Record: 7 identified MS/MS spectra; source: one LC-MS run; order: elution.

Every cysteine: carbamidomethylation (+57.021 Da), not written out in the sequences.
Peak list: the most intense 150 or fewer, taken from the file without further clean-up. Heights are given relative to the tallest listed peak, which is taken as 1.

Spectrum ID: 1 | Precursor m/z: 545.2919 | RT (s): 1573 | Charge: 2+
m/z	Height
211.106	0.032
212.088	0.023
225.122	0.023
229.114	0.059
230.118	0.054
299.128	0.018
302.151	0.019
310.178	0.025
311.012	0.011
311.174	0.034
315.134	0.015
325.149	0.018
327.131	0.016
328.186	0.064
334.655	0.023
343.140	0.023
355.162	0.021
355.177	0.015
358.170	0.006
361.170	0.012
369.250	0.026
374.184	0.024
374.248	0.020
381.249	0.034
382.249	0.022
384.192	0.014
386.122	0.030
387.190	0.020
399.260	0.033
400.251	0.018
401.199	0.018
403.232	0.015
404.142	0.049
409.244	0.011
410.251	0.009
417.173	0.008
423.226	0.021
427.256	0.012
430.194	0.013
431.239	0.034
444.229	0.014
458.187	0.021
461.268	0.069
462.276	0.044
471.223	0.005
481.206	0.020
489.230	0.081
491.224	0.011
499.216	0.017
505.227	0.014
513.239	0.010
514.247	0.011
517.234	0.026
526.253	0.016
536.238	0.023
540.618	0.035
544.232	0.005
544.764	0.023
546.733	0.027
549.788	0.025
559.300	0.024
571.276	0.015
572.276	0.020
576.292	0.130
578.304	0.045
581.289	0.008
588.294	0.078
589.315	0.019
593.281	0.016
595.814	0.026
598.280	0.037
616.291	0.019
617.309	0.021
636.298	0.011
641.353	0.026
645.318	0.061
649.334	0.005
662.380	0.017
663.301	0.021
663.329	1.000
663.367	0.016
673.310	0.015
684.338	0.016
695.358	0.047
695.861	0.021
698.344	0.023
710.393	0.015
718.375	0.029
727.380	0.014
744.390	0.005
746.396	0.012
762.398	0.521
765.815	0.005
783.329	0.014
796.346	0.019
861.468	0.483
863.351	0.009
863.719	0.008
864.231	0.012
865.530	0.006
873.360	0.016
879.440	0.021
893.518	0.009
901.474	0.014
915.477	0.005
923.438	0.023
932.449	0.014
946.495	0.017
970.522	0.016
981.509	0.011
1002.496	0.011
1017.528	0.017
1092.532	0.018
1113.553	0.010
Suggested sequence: EVVVSDSNLK
Estimated confidence: 0.99
Order taken from the database: E1-V2, S7-K10
Labelled peaks:
663.329 → y(6)
762.398 → y(7)
861.468 → y(8)
576.292 → y(5)
461.268 → y(4)
328.186 → b(3)
645.318 → y(6)-18
229.114 → b(2)
404.142 → int(SDSN)
462.276 → y(4)+i
431.239 → y(8)^2
399.260 → a(4)
211.106 → b(2)-18
310.178 → b(3)-18
698.344 → b(7)-18
401.199 → int(VVSD)
430.194 → int(DSNL)
427.256 → b(4)
409.244 → b(4)-18
744.390 → y(7)-18

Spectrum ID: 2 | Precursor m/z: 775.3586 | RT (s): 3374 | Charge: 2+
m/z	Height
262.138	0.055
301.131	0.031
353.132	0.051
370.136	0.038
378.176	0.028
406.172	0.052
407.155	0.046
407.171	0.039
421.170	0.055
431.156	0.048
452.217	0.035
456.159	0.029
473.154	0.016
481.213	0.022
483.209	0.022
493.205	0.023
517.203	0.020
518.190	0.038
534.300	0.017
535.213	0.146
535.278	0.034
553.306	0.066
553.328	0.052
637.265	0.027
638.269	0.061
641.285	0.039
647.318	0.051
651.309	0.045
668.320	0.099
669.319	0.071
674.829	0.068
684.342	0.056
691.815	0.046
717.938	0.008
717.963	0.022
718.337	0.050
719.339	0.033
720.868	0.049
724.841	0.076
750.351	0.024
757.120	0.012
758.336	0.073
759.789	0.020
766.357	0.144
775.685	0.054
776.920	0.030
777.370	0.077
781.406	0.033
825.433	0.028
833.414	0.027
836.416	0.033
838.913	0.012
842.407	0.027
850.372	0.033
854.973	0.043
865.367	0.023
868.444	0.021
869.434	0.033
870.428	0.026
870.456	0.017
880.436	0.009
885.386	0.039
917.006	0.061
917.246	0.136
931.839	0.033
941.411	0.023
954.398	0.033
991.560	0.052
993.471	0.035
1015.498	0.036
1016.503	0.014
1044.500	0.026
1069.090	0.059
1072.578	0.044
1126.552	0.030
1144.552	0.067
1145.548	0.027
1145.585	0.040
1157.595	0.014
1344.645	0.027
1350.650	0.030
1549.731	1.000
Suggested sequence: NSGFEFSIDYKDK
Estimated confidence: 0.99
Order taken from the database: G3-F4, Y10-K11, D12-K13
Labelled peaks:
535.213 → b(5)
766.357 → precursor-18^2
668.320 → y(5)
669.319 → y(5)+i
674.829 → y(11)^2
1144.552 → y(9)
553.306 → y(4)
262.138 → y(2)
421.170 → int(SGFE)
406.172 → b(4)
718.337 → y(12)^2
651.309 → y(5)-17
518.190 → b(5)-17
1015.498 → y(8)
535.278 → y(4)-18
781.406 → y(6)
1126.552 → y(9)-18
378.176 → a(4)
1145.548 → y(9)+i
865.367 → b(8)-17
868.444 → y(7)
517.203 → b(5)-18
1016.503 → y(8)+i

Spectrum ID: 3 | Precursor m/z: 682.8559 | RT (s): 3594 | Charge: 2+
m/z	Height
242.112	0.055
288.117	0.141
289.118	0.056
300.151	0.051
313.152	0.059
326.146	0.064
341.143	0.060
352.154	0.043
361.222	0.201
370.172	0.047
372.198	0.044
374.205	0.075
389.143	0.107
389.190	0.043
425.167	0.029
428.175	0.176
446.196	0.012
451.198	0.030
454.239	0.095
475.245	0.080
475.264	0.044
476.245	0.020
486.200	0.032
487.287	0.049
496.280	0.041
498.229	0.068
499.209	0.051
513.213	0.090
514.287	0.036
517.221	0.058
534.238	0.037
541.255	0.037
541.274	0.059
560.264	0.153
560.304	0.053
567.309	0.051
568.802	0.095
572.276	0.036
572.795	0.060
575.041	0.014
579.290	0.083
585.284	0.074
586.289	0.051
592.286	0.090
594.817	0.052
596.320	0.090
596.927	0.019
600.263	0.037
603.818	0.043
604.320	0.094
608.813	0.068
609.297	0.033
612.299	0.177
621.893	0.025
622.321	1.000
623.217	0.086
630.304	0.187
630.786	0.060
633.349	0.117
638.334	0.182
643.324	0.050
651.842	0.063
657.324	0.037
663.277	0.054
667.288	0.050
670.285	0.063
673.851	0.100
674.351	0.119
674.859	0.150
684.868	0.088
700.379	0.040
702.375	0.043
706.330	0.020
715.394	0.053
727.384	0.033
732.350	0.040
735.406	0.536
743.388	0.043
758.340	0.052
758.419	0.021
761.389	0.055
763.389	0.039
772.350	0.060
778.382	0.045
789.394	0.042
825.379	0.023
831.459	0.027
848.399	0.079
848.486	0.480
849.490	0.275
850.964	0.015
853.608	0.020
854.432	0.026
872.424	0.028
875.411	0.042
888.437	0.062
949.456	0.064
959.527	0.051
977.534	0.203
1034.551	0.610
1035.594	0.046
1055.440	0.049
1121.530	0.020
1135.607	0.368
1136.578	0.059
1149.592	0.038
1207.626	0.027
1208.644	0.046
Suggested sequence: ASATGELIFDNVK
Estimated confidence: 0.99
Order taken from the database: A1-S2, D10-K13
Labelled peaks:
622.321 → y(5)
1034.551 → y(9)
735.406 → y(6)
848.486 → y(7)
1135.607 → y(10)
849.490 → y(7)+i
977.534 → y(8)
630.304 → b(7)
638.334 → y(12)-18^2
612.299 → b(7)-18
288.117 → int(TGE)
674.351 → precursor-17^2
673.851 → precursor-18^2
604.320 → y(5)-18
475.245 → y(4)
313.152 → b(4)-18
517.221 → b(6)
289.118 → int(TGE)+i
715.394 → a(8)
594.817 → y(11)-18^2
499.209 → b(6)-18
959.527 → y(8)-18
370.172 → b(5)-18
603.818 → y(11)^2
743.388 → b(8)
831.459 → y(7)-17
476.245 → y(4)+i

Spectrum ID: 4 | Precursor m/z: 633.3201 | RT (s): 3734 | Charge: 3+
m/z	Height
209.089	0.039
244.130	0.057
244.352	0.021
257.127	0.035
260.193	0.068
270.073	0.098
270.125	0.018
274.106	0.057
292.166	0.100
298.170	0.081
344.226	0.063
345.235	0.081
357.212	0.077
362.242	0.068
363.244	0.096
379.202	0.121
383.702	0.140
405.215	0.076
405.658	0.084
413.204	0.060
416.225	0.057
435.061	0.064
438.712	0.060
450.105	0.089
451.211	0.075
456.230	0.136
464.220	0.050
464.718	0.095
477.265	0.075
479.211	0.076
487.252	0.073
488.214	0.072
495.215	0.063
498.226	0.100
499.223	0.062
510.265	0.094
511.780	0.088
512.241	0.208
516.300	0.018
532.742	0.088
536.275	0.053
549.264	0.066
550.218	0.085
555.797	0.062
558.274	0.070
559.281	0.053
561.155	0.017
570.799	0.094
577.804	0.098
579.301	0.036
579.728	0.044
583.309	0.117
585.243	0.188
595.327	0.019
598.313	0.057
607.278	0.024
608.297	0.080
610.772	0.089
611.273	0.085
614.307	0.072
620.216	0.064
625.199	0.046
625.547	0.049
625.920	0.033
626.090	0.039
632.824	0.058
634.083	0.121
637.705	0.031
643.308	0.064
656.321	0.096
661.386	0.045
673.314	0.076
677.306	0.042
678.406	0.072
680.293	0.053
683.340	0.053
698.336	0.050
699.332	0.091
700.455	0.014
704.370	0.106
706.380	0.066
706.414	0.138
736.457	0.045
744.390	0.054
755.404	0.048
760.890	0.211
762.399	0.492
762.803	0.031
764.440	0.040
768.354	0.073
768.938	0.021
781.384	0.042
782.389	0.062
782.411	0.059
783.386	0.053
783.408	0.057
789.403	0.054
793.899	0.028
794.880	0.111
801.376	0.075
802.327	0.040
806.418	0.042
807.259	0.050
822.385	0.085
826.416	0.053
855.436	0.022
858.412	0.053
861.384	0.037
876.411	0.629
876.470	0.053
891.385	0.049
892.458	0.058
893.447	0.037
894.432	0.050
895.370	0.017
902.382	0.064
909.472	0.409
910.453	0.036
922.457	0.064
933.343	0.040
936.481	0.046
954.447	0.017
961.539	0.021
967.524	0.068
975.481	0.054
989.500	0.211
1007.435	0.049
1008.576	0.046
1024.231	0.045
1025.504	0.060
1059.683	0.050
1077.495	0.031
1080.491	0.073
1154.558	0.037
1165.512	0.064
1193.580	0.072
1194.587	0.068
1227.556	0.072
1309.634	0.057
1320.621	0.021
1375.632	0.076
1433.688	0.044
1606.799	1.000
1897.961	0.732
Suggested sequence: YKSPIDGDIFGDIDKSK
Estimated confidence: 0.99
Order taken from the database: Y1-K2, P4-I5, G7-D8, D12-I13, K15-K17
Labelled peaks:
1606.799 → y(15)
1897.961 → precursor
876.411 → b(8)
762.399 → y(7)
909.472 → y(8)
989.500 → b(9)
379.202 → b(3)
704.370 → b(6)
292.166 → b(2)
511.780 → y(9)^2
357.212 → int(IDK)
477.265 → y(4)
1193.580 → b(11)
362.242 → y(3)
1194.587 → b(11)+i
344.226 → y(3)-18
413.204 → int(SPID)
438.712 → b(8)^2
892.458 → y(8)-17
1309.634 → y(12)
744.390 → y(7)-18
536.275 → y(15)^3
858.412 → b(8)-18

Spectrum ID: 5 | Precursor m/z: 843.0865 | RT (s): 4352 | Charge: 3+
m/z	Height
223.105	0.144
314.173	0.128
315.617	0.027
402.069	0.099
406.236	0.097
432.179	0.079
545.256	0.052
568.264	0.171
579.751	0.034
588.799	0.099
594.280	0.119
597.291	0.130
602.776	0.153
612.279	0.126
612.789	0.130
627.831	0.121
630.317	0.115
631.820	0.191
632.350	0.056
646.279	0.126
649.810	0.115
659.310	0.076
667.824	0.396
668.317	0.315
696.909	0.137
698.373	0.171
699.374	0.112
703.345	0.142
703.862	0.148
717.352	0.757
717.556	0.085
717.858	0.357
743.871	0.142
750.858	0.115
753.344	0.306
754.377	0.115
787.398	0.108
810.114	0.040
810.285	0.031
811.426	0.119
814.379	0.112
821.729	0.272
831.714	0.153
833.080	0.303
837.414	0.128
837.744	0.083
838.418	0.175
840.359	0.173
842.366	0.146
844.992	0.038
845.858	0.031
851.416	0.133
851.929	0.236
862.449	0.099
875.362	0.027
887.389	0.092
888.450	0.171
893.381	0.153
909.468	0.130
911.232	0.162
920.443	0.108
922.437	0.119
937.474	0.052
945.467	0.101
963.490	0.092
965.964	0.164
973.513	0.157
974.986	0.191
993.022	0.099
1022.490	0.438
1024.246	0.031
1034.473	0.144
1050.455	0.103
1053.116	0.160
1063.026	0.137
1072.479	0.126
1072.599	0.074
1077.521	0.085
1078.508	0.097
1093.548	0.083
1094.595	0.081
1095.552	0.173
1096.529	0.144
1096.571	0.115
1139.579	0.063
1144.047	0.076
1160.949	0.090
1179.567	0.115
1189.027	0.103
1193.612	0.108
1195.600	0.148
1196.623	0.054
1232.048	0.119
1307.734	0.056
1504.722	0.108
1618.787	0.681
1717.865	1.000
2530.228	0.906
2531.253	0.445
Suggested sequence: SYFKDHDQISIVANVGNFSMVR
Estimated confidence: 0.90
Order taken from the database: S1-D7, Q8-I11, A13-N14, G16-R22
Labelled peaks:
1717.865 → b(15)
717.352 → b(12)^2
1618.787 → b(14)
667.824 → b(11)^2
717.858 → b(12)^2+i
602.776 → b(10)-17^2
893.381 → b(7)
223.105 → a(2)
743.871 → b(13)-18^2
909.468 → y(8)
837.414 → precursor-17^3
1193.612 → y(11)
588.799 → y(11)-17^2
1077.521 → y(10)-17
837.744 → precursor-17^3+i
659.310 → b(11)-17^2
875.362 → b(7)-18

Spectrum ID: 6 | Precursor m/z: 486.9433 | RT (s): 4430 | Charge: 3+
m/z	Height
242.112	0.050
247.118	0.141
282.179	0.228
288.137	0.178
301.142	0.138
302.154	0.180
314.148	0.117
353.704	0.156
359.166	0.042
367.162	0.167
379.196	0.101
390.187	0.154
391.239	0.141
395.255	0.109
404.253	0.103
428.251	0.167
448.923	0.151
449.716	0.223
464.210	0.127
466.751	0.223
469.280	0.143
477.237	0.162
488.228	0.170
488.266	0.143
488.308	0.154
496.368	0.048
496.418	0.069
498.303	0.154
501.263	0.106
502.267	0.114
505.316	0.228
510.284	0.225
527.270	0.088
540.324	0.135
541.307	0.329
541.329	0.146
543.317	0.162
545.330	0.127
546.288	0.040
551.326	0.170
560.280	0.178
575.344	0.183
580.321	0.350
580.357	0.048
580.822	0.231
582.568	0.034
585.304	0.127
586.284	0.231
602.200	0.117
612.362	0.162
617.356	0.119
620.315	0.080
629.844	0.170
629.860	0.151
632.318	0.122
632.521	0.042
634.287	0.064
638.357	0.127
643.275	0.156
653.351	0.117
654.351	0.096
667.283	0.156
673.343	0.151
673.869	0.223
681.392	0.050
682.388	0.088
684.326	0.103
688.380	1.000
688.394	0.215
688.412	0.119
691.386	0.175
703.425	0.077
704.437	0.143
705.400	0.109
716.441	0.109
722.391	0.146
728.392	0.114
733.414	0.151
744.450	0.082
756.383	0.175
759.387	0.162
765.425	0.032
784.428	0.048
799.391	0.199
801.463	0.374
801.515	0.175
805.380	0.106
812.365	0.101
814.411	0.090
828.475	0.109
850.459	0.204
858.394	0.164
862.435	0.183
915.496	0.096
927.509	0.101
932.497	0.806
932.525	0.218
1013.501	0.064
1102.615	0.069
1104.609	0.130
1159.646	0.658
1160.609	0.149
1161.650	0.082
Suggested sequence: ISVGGLMLFHGISK
Estimated confidence: 0.99
Order taken from the database: I1-S2, G5-L6, G11-K14
Labelled peaks:
688.380 → y(6)
932.497 → y(8)
1159.646 → y(11)
801.463 → y(7)
580.321 → y(11)^2
541.307 → y(5)
580.822 → y(11)^2+i
282.179 → b(3)-18
466.751 → y(8)^2
302.154 → int(GLM)
629.860 → y(12)^2
404.253 → y(4)
915.496 → y(8)-17
1102.615 → y(10)
784.428 → y(7)-17

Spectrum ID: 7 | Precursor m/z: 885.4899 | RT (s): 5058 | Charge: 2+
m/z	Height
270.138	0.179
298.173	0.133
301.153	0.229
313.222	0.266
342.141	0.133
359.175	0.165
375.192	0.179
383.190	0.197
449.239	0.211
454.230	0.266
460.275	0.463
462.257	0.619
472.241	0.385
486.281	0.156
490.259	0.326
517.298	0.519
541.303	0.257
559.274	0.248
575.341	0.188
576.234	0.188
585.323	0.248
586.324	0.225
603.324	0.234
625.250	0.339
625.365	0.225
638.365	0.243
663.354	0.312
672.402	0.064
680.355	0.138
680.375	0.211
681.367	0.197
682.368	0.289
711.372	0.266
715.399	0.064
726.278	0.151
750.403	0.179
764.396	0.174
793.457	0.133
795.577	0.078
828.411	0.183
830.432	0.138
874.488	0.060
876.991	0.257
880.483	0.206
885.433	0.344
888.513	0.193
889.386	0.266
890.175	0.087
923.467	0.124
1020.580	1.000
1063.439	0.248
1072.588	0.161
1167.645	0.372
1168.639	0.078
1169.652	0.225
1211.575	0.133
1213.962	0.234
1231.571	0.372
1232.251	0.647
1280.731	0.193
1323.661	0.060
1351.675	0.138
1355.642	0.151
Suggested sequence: TTSSLIFNLIYGIEAK
Estimated confidence: 0.90
Order taken from the database: T1-L5, N8-L9, I13-K16
Labelled peaks:
1020.580 → y(9)
462.257 → a(5)
517.298 → y(5)
460.275 → y(4)
472.241 → b(5)-18
1167.645 → y(10)
490.259 → b(5)
876.991 → precursor-17^2
585.323 → b(6)-18
603.324 → b(6)
888.513 → y(8)-18
1280.731 → y(11)
575.341 → a(6)
750.403 → b(7)
1072.588 → b(10)-18
680.355 → y(6)
793.457 → y(7)
1168.639 → y(10)+i

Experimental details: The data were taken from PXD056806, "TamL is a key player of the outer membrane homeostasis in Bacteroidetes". Taxon: Flavobacterium johnsoniae. The enzyme used for digestion was trypsin. Instrument of acquisition: timsTOF Pro.